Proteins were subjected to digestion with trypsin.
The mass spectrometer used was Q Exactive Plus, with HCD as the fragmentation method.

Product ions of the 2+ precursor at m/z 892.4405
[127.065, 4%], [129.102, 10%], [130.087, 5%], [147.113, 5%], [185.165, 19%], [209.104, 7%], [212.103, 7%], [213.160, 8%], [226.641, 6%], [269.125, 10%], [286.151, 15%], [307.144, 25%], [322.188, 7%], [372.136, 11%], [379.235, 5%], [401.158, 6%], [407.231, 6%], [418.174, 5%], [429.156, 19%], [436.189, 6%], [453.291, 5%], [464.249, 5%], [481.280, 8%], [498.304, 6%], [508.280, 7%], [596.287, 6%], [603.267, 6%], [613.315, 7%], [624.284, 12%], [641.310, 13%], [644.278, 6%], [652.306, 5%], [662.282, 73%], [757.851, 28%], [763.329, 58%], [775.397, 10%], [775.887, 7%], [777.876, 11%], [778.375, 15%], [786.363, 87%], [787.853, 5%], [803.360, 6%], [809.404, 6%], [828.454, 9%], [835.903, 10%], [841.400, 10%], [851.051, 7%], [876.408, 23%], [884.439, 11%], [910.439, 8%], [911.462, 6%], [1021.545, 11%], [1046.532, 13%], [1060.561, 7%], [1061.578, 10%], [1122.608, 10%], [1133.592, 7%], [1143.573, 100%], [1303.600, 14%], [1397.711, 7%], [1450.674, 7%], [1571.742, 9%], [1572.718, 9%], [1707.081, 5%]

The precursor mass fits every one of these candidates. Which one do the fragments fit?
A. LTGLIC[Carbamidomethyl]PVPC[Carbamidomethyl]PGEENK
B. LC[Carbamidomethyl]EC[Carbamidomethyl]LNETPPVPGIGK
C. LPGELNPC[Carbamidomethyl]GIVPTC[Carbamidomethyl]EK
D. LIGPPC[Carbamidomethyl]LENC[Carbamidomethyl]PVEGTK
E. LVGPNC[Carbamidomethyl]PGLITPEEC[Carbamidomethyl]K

Which one? E, LVGPNC[Carbamidomethyl]PGLITPEEC[Carbamidomethyl]K. Counting the matched b and y ions gives 2 for A, 2 for B, 3 for C, 2 for D and 19 for E.

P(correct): 99%
Marked peaks: [(129.102, "y1-H2O"), (130.087, "y1-NH3"), (147.113, "y1"), (185.165, "a2"), (212.103, "int. PN"), (213.160, "b2"), (269.125, "int. GPN"), (307.144, "y2"), (372.136, "int. PNC[Carbamidomethyl]"), (418.174, "y3-H2O"), (429.156, "int. GPNC[Carbamidomethyl]"), (436.189, "y3"), (464.249, "b5-NH3"), (481.280, "b5"), (613.315, "a6"), (624.284, "b6-NH3"), (641.310, "b6"), (644.278, "y5-H2O"), (652.306, "y11++"), (662.282, "y5"), (757.851, "y13++"), (763.329, "y6"), (786.363, "y14++"), (835.903, "y15++"), (876.408, "y7"), (1021.545, "b10"), (1046.532, "y9"), (1122.608, "b11"), (1143.573, "y10"), (1303.600, "y11"), (1571.742, "y14")]